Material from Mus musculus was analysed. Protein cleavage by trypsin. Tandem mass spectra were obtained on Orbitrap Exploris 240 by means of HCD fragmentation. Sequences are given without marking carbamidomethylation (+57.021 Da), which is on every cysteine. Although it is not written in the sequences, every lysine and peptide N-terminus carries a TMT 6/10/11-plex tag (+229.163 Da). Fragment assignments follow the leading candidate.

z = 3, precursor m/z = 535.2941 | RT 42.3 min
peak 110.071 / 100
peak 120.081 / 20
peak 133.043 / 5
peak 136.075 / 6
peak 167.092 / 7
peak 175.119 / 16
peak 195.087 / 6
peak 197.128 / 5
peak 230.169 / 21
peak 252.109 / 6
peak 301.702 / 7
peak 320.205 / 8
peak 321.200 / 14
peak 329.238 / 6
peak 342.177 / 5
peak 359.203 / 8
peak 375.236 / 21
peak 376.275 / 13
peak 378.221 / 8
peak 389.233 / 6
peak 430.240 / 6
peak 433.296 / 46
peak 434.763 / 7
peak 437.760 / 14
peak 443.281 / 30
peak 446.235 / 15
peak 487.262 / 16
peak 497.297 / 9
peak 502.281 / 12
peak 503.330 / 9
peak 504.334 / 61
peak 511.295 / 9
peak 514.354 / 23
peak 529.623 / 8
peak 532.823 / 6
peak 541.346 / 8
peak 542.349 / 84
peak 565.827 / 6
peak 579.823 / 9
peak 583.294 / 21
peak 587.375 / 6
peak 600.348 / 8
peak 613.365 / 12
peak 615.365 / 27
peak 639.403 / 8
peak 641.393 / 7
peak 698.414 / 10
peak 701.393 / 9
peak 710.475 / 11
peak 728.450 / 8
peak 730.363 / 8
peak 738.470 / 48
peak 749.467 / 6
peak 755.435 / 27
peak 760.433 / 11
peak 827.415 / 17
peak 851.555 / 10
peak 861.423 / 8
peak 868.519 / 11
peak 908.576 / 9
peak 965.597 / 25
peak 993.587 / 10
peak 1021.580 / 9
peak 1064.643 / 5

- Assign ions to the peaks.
  175.119	y1 +R
359.203	y3 +PS
446.235	y4 +S
583.294	y5 +H
730.363	y6 +F
827.415	y7 +P
389.233	b4^2
437.760	b5^2 +P
1021.580	b6 +F
511.295	b6^2
579.823	b7^2 +H
342.177	y3-17
613.365	b3-17
760.433	b4-17
993.587	a6
529.623	p-17^3
110.071	immonium H
120.081	immonium F
230.169	intact tag

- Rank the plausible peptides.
  RPFFPFHSPSR (secure, 99%)
Further peaks fit a co-eluting peptide: VNVPVIGGHAGK, charge 3, m/z 536.00; its peaks: y1 376.275, y2 433.296, b2 443.281, y3 504.334, b3 542.349, b4 639.403, y4 641.393, y5 698.414, b5 738.470, y6 755.435, b6 851.555, y7 868.519, b7 908.576, b8 965.597, y9 1064.643